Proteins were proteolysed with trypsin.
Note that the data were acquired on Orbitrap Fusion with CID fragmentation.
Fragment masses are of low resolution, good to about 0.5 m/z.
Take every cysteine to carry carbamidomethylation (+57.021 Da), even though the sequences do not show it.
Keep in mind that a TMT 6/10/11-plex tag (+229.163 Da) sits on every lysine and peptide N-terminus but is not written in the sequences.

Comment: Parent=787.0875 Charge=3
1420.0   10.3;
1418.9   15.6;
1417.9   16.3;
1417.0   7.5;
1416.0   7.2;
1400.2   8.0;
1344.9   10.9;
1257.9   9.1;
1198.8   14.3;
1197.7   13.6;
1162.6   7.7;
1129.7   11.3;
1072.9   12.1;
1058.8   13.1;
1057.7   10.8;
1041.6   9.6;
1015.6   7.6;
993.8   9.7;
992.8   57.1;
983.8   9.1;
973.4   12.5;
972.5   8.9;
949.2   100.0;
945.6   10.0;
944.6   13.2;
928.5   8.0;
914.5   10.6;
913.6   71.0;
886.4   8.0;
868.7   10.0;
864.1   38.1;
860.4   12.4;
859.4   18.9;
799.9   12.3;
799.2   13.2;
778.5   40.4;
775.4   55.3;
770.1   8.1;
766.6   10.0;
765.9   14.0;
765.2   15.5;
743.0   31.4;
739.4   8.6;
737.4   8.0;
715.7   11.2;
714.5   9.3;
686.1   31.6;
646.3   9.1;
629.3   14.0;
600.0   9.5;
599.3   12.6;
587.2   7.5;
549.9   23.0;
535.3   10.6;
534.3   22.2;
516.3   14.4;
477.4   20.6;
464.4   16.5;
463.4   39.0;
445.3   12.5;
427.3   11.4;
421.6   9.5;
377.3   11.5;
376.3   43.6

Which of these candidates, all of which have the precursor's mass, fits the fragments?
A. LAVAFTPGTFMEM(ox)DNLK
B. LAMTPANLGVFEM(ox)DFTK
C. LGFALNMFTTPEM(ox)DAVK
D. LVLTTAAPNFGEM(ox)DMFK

LAMTPANLGVFEM(ox)DFTK, listed as B. Count the b and y ions that match: 3 for A, 13 for B, 1 for C and 3 for D.

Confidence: secure
Fragment ions:
y1 376.3
y1 isotope 377.3
y2 477.4
b9^2+ 549.9
b10^2+ 599.3
b4 646.3
b12^2+ 737.4
y4 739.4
b14^2+ 868.7
y5 886.4
b7 928.5
y15^2+ 973.4
b16-18^2+ 983.8
b16^2+ 992.8
y6 1015.6
b8 1041.6
y7 1162.6
b10 1197.7
b11 1344.9